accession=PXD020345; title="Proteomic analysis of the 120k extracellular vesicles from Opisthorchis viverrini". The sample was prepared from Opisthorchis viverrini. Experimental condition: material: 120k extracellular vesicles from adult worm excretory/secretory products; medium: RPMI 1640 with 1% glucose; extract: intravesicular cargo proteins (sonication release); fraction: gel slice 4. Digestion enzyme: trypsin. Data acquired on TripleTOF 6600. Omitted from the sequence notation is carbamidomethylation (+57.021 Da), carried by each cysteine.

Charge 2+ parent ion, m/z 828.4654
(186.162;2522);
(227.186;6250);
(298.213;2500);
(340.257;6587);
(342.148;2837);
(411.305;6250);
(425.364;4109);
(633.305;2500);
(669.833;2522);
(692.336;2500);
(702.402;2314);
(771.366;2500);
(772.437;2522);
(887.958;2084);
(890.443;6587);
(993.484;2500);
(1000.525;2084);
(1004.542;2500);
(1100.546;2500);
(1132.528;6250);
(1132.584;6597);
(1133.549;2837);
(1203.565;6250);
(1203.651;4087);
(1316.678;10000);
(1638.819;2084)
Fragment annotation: 890.443 [y8], 1132.528 [y11], 1203.565 [y12], 1316.678 [y13], 340.257 [b3], 298.213 [internal-LIA], 1133.549 [y11 M+1]
Sequence: LLLIAGANPDITSETK
Reliability: very likely, 90%
Modified residues: none
Formula: C73H126N18O25
Matched intensity: 40%
Precursor neutral mass: 1654.916 Da
Order taken from the database: G6-N8, P9-K16